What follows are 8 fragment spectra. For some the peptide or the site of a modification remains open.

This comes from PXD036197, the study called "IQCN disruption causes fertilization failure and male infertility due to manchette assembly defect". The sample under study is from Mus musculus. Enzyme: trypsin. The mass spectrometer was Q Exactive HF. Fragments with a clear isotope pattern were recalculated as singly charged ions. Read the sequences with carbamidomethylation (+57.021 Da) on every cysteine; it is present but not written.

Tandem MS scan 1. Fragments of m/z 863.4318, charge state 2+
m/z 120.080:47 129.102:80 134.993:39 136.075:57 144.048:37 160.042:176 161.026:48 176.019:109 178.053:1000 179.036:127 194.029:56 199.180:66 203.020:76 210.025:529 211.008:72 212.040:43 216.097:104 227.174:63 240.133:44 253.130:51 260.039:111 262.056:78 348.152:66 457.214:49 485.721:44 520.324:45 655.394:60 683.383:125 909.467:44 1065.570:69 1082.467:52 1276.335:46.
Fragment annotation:
136.075: immonium Y
199.180: a2
227.174: b2
348.152: y3
520.324: b5
655.394: a6
683.383: b6
909.467: b8
1065.570: b10
Hits:
1) LLVGHYPEGVNAQTNN: very likely, 90%
Calculated monoisotopic mass: 1724.8482 Da
Protein: Espin (Espn, Q9ET47)
Precursor neutral mass: 1724.849 Da
Cleavage: one end was not made by the enzyme
Residues whose order the peaks leave open: V3-H5, P7-E8, G9-V10, N11-Q13, T14-N16

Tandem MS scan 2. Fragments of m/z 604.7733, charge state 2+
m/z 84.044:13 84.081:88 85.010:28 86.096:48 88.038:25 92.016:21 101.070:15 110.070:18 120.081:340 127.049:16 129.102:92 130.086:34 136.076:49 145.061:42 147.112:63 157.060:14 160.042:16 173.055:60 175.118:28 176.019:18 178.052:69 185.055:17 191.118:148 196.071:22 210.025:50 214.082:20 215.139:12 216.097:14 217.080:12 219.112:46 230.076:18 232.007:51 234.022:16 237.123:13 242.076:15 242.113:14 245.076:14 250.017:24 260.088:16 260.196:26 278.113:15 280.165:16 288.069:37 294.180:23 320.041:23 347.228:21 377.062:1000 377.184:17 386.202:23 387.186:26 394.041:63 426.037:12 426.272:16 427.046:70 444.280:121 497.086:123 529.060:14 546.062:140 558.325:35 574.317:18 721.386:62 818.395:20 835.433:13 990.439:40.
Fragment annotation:
84.044: immonium E-H2O
84.081: immonium K-NH3
86.096: immonium L/I
88.038: immonium D
101.070: immonium Q
120.081: immonium F
129.102: y1-H2O
130.086: y1-NH3
147.112: y1
191.118: a2
219.112: b2
386.202: y3-H2O
387.186: y3-NH3
574.317: y5
990.439: y9
Hits:
1) FAGDDEGIQEK: likely, 70%
2) other: long shot, 30%
Precursor neutral mass: 1207.532 Da

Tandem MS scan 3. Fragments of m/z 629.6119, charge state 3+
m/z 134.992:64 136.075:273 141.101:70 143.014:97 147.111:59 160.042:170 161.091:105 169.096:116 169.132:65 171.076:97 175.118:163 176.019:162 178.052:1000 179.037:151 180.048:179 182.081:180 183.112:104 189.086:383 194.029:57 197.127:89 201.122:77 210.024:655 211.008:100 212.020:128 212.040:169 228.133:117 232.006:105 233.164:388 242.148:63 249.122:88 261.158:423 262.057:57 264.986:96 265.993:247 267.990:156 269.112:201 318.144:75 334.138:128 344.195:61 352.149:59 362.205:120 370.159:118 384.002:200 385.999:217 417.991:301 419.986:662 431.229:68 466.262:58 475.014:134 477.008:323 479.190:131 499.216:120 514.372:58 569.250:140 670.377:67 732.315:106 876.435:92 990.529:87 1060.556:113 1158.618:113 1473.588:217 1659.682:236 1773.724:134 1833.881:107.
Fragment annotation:
136.075: immonium Y
175.118: y1
228.133: b2
569.250: y4
732.315: y5
1473.588: y12
1659.682: y14
1773.724: y15
Hits:
1) LNSVTTEDTATYYCAR and a sodium ion in place of a proton (+21.982 Da), position not fixed by the fragments: toss-up, 40%
2) other: toss-up, 60%
Precursor neutral mass: 1885.814 Da

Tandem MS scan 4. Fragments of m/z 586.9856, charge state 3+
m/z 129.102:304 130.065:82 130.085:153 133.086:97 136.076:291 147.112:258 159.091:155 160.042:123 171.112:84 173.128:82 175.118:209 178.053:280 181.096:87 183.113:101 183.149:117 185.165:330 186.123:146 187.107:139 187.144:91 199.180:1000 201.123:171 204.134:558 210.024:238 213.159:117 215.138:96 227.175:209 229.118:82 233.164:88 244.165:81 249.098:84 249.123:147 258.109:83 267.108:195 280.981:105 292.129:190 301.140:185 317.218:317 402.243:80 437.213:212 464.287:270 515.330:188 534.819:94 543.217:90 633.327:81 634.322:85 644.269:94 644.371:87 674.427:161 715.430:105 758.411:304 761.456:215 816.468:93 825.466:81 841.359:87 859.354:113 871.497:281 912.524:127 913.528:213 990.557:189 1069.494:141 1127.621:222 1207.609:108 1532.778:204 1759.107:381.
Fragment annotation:
129.102: y1-H2O
130.085: y1-NH3
147.112: y1
186.123: y2-H2O
187.107: y2-NH3
199.180: a2
204.134: y2
227.175: b2
317.218: y3
464.287: y4
543.217: FEEH internal
674.427: y6
761.456: y7
871.497: y8-H2O
990.557: y9
1127.621: y10
1532.778: y13
Hits:
1) IIFEEHTQSPIFLGK: near certain, 99%
Calculated monoisotopic mass: 1757.9352 Da
Protein: Alpha-1-antitrypsin 1-1 (Serpina1a, P07758)
Precursor neutral mass: 1757.935 Da
Cleavage: one end was not made by the enzyme
Residues whose order the peaks leave open: F3-E5, T7-Q8, P10-I11

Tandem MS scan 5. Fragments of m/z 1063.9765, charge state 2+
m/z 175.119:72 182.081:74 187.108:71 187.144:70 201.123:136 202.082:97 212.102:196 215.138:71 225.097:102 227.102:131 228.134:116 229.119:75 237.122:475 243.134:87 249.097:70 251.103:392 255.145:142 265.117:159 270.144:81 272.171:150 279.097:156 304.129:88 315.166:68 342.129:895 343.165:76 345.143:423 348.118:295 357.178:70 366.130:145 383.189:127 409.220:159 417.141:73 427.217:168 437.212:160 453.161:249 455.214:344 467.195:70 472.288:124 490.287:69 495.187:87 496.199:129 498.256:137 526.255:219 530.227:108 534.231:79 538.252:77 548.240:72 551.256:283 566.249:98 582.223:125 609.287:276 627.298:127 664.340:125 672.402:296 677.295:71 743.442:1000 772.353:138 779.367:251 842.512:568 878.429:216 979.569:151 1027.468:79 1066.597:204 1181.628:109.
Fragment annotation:
182.081: y1
251.103: a2
279.097: b2
345.143: y2
348.118: b3-H2O
366.130: b3
495.187: b4-H2O
582.223: b5-H2O
1027.468: b9
Hits:
1) DYSFSISNLEPEDIATYY: likely, 75%
2) other: long shot, 25%
Precursor neutral mass: 2125.938 Da

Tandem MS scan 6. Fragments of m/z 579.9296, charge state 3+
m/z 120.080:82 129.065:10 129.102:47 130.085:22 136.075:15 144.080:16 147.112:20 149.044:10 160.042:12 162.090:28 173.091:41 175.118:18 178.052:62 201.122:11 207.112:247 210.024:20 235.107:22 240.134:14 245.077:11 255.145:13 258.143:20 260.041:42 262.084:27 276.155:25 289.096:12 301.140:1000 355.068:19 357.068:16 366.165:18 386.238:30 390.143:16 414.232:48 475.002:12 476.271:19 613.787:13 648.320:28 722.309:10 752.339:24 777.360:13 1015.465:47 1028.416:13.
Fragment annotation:
120.080: immonium F
129.102: y1-H2O
130.085: y1-NH3
147.112: y1
207.112: a2
235.107: b2
258.143: y2-H2O
276.155: y2
390.143: TCQ internal
476.271: y4
648.320: y6
752.339: y13²⁺
777.360: y7
1015.465: y9
Hits:
1) SFTCQVTHEGDTVEK: near certain, 98%
Calculated monoisotopic mass: 1736.7676 Da
Precursor neutral mass: 1736.767 Da
Cleavage: one end was not made by the enzyme
Residues whose order the peaks leave open: S1-F2, T3-V6, T7-H8, G10-D11, T12-V13

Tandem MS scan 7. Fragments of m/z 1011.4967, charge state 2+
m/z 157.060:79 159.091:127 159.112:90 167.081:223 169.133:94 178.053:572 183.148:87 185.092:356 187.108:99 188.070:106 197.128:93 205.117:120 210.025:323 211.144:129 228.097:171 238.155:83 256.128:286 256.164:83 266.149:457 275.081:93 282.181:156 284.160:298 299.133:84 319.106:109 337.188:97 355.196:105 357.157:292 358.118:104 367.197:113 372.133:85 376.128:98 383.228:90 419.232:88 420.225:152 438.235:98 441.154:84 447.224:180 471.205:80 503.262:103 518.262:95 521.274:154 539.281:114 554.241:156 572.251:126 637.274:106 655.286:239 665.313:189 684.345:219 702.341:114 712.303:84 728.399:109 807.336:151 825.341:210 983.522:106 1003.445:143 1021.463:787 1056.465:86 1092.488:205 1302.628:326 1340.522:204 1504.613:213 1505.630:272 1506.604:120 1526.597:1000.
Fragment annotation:
185.092: b2-H2O
187.108: y2-H2O
205.117: y2
256.128: b3-H2O
266.149: PSV-H2O internal
275.081: CGG internal
282.181: PLA internal
284.160: PSV internal
355.196: APSV internal
357.157: PVC internal
376.128: CGGT internal
447.224: PSVY internal
539.281: b6-H2O
572.251: PVCGGT internal
665.313: y8
702.341: b7-H2O
807.336: y9-H2O
825.341: y9
983.522: b10-H2O
1003.445: y11-H2O
1021.463: y11
1092.488: y12
1302.628: y14
Hits:
1) TTAPSVYPLAPVCGGTTGSSV: very likely, 90%
Calculated monoisotopic mass: 2020.9776 Da
Precursor neutral mass: 2020.979 Da
Cleavage: one end was not made by the enzyme
Residues whose order the peaks leave open: T1-Y7, P8-L9, P11-V12, G14-S19, S20-V21

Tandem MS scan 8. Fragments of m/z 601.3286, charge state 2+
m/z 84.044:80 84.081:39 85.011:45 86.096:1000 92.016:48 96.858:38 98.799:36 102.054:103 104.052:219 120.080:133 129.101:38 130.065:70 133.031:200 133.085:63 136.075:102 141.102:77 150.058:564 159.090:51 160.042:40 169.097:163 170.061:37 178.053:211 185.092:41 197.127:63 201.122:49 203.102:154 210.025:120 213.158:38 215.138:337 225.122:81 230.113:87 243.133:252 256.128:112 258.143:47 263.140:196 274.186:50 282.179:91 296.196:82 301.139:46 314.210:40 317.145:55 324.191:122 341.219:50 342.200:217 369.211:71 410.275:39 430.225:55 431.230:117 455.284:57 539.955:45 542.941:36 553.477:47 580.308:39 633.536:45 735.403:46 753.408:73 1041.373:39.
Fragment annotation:
84.044: immonium E-H2O
86.096: immonium L/I
102.054: a1
104.052: immonium M
141.102: PA-CO internal
150.058: y1
169.097: PA internal
185.092: SP internal
213.158: IV internal
215.138: a2
225.122: b2-H2O
230.113: TQ internal
243.133: b2
256.128: SPA internal
263.140: y2
282.179: PAL internal
314.210: a3
317.145: TQS internal
324.191: b3-H2O
342.200: b3
369.211: SPAL internal
430.225: LTQS internal
431.230: y4
455.284: b4
753.408: b7-H2O
Hits:
1) EIVLTQSPALM: near certain, 99%
Calculated monoisotopic mass: 1200.6424 Da
Protein: Immunoglobulin kappa variable 4-53 (Igkv4-53, A0A0G2JFC6)
Precursor neutral mass: 1200.643 Da
Cleavage: one end was not made by the enzyme
Residues whose order the peaks leave open: E1-I2, T5-S7, P8-A9